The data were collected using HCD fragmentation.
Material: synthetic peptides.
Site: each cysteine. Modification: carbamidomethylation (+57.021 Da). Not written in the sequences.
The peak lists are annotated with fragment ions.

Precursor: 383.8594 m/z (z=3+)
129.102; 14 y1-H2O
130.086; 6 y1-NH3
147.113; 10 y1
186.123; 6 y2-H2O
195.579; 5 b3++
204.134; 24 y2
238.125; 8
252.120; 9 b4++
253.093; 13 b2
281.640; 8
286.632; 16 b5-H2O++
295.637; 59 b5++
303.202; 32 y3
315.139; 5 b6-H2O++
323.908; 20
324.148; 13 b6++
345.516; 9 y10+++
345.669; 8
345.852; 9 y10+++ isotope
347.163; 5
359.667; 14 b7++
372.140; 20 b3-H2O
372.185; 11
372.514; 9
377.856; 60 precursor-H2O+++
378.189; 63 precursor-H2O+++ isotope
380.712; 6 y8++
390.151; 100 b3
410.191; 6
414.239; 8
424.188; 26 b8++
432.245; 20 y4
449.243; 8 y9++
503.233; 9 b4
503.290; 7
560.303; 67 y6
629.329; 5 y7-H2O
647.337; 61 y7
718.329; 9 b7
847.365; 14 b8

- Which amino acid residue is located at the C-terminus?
  K = lysine.

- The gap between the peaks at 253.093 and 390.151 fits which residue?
  Here the gap is 137.058, a match for histidine (H) with its residue mass of 137.059.

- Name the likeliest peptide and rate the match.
  DHHISGAEVGK - secure